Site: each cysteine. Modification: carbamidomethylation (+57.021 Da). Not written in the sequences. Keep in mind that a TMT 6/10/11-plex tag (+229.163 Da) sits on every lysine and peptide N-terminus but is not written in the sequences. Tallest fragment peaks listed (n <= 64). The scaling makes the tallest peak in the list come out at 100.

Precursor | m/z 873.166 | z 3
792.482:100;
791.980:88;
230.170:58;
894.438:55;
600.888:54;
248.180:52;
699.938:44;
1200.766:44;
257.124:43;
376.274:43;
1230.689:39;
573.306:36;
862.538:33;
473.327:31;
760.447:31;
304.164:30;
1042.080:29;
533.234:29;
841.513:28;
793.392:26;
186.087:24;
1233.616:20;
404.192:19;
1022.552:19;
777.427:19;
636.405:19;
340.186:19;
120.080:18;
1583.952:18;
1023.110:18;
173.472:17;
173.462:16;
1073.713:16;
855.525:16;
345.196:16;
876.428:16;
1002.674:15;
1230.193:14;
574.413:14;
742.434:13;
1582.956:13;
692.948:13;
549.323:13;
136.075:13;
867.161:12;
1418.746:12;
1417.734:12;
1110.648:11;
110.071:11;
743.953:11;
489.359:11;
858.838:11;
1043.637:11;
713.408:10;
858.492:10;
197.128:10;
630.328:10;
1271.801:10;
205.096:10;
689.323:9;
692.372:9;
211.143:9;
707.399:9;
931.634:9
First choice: DIDGYTPLELAPGKDVVK, fairly confident
Backbone bonds with an ion: 10 of 17
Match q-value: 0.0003
Protein's organism: Chaetomium thermophilum
Peak labels: 230.170 tag ion; 894.438 b6; 600.888 y7^2+; 1200.766 y7; 376.274 y1; 573.306 b3; 862.538 y12^2+; 793.392 b5; 1233.616 b9; 1022.552 b15^2+; 636.405 y8^2+; 340.186 int. PLE; 1023.110 y15^2+; 345.196 b1; 876.428 b6-H2O; 574.413 y3; 692.948 y9^2+; 136.075 immonium Y; 867.161 precursor-H2O^3+; 1418.746 b11 isotope; 1417.734 b11; 630.328 b4; 1271.801 y8

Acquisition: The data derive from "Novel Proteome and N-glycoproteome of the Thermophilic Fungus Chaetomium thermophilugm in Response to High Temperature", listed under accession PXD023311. Sampled organism(s): Thermochaetoides thermophila. Sample details: strain: CGMCC 3.17990; material: mycelium; medium: CCM medium; time: 3 days growth; temperature: 30, 50 and 55 °C mixed in one TMT set; fraction: 8. Proteolysis: trypsin. Spectra from Q Exactive Plus, fragmentation method HCD.